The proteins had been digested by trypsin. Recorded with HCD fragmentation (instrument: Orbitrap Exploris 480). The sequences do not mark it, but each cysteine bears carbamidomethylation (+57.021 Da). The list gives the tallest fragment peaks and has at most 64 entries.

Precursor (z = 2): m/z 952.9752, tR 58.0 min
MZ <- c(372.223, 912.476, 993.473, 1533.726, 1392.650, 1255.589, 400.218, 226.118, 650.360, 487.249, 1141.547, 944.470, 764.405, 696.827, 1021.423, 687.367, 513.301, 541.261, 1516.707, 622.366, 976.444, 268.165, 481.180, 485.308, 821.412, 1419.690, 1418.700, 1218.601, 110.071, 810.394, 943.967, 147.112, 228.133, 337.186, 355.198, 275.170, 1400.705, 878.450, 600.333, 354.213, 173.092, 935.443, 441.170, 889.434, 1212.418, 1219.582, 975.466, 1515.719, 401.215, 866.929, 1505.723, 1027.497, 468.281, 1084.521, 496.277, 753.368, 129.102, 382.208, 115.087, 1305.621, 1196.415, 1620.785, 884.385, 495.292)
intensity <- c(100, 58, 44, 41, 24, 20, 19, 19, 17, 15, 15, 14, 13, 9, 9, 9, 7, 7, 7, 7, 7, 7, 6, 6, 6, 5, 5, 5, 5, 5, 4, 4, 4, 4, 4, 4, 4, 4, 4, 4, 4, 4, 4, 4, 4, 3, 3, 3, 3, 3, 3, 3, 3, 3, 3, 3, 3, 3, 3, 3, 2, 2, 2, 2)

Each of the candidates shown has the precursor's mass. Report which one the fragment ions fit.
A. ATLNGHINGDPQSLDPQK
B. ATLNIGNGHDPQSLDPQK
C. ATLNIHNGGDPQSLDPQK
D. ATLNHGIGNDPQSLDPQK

C, i.e. ATLNIHNGGDPQSLDPQK. The matched b and y ions number 22 for A, 23 for B, 27 for C and 22 for D.

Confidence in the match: 99%
Labelled peaks:
110.071 → H immonium
129.102 → y1-H2O
147.112 → y1
173.092 → b2
226.118 → internal PQ
228.133 → internal LN
268.165 → b3-H2O
275.170 → y2
354.213 → y3-H2O
355.198 → y3-NH3
372.223 → y3
382.208 → b4-H2O
400.218 → b4
485.308 → a5
487.249 → y4
495.292 → b5-H2O
496.277 → b5-NH3
513.301 → b5
541.261 → internal PQSLD
600.333 → y5
622.366 → a6
650.360 → b6
687.367 → y6
696.827 → y13 2+
753.368 → y14 2+
764.405 → b7
810.394 → y15 2+
866.929 → y16 2+
878.450 → b9
912.476 → y8
943.967 → prec-H2O 2+
944.470 → prec-NH3 2+
975.466 → b10-H2O
976.444 → b10-NH3
993.473 → b10
1027.497 → y9
1084.521 → y10
1141.547 → y11
1255.589 → y12
1305.621 → b13
1392.650 → y13
1418.700 → b14
1505.723 → y14
1515.719 → b15-H2O
1516.707 → b15-NH3
1533.726 → b15